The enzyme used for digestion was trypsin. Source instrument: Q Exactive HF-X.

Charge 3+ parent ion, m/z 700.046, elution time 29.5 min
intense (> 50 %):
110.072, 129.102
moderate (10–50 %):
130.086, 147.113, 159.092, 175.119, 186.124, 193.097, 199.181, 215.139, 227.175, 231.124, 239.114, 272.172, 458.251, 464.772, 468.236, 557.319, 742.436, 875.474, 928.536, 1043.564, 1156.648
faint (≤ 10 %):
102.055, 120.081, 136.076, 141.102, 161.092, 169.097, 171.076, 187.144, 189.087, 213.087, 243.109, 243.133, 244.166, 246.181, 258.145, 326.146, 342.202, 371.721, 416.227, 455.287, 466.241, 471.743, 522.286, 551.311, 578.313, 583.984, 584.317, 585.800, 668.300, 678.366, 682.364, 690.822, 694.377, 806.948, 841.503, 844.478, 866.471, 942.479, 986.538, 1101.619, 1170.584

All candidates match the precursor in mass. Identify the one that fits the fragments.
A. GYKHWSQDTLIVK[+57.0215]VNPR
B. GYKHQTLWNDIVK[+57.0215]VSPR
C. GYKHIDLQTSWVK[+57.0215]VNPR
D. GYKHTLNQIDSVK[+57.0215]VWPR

The answer is D, GYKHTLNQIDSVK[+57.0215]VWPR. Tally of matched b and y ions: 4 for A, 4 for B, 4 for C and 18 for D.

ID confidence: 90%
Identified fragments:
y1	175.119
y2	272.172
y3	458.251
y4	557.319
y5	742.436
y5^2	371.721
y6	841.503
y7	928.536
y7^2	464.772
y8	1043.564
y8^2	522.286
y9	1156.648
y13^2	806.948
y14^2	875.474
y14^3	583.984
b8	942.479
b8^2	471.743
b10	1170.584
b10^2	585.800
y14-H2O^2	866.471
b4-H2O	468.236
b6-H2O	682.364
a2	193.097
int. TL-CO	187.144
int. TL	215.139
int. HT	239.114
int. NQ	243.109
int. HTLN	466.241
Imm-H	110.072
Imm-Y	136.076
Imm-W	159.092
y14^3 13C	584.317